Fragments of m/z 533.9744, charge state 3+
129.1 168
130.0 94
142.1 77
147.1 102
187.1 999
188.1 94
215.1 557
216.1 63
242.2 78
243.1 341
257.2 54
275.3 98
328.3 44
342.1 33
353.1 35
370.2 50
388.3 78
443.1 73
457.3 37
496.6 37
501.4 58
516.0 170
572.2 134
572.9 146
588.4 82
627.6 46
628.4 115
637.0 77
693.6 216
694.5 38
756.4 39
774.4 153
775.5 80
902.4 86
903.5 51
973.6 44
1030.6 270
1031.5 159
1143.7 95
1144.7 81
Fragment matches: 147.1 = y1+, 275.3 = y2+, 388.3 = y3+, 501.4 = y4+, 588.4 = y5+, 774.4 = y6+, 902.4 = y7+, 973.6 = y8+, 1030.6 = y9+, 516.0 = y9++, 1143.7 = y10+, 572.2 = y10++, 637.0 = y11++, 693.6 = y12++, 215.1 = b2+, 328.3 = b3+, 457.3 = b4+, 129.1 = y1-H2O+, 257.2 = y2-H2O+, 370.2 = y3-H2O+, 756.4 = y6-H2O+, 187.1 = a2+, 775.5 = y6+ isotope, 903.5 = y7+ isotope, 1031.5 = y9+ isotope, 1144.7 = y10+ isotope
Sequence: DVLEIGAQWSILKK (confidence 99%)
Modifications: none
Bonds covered: 12 of 13
Stretches of unproven order: D1-V2

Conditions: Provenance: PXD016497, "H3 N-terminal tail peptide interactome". The sample is from Xenopus laevis. Conditions of this sample: material: egg extract; extract: biotinylated H3.3 N-terminal tail peptide pull-down, streptavidin beads. Proteolytic enzyme: trypsin. Spectra were acquired by HCD fragmentation; the instrument was Orbitrap Fusion. The fragment scans are low resolution (about ±0.5 m/z).